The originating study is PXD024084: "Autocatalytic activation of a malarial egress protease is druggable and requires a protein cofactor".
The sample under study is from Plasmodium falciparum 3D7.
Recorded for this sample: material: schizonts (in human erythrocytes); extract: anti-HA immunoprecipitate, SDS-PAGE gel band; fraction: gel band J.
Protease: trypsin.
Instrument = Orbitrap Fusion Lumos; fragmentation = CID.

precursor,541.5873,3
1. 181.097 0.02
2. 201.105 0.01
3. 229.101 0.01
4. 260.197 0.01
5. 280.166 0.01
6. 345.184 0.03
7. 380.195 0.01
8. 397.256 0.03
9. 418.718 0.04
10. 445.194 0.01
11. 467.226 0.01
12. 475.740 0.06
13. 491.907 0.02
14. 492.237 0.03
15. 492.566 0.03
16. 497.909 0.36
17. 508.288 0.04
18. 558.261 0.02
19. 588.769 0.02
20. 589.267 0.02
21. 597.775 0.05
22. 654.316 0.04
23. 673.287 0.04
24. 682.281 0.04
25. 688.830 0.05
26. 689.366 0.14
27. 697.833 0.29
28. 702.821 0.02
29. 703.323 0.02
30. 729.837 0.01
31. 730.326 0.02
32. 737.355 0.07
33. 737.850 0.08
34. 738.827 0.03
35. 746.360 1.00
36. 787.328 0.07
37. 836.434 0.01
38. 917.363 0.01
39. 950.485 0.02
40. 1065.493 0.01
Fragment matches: y2 = 260.197; y3 = 397.256; y5 = 689.366; y5^2 = 345.184; y6 = 836.434; y6^2 = 418.718; y7^2 = 475.740; y8 = 1065.493; y9^2 = 597.775; y10^2 = 654.316; y11^2 = 697.833; y12^2 = 746.360; y12^3 = 497.909; b2 = 229.101; b5 = 558.261; b6 = 673.287; b7 = 787.328; b11^2 = 682.281; b12^2 = 738.827; y4-H2O = 508.288; y7-NH3^2 = 467.226; y9-H2O^2 = 588.769; y9-NH3^2 = 589.267; y11-H2O^2 = 688.830; y12-H2O^2 = 737.355; y12-NH3^2 = 737.850; b8-NH3 = 917.363; a2 = 201.105; EHL internal = 380.195; SLED internal = 445.194
Proposed sequence: MPSLEDNFYEHLK (prob. 99%)
Modified residues: none | Elemental formula: C73H107N17O23S | Precursor error: -2.8 ppm | Protein match: Merozoite surface protein MSA180 (PF3D7_1014100, Q8IJQ4) | Residues: 727-739 | Neutral mass: 1621.740 Da | Specificity: one end was not made by the enzyme | Order not fixed by the main ion series: Y9-E10